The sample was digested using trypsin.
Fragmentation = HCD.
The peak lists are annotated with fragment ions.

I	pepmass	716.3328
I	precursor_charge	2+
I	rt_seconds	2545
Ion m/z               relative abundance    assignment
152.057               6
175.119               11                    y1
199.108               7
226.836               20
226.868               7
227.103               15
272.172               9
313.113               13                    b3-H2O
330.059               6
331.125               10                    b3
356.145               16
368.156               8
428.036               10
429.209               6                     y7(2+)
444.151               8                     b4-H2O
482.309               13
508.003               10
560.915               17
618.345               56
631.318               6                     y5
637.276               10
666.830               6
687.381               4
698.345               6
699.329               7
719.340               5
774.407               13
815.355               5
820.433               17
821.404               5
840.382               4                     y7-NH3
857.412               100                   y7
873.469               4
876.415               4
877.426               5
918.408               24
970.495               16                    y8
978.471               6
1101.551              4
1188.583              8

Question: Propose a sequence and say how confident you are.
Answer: ENSMLPEAEQQR
P(correct): 99%
Runners-up: none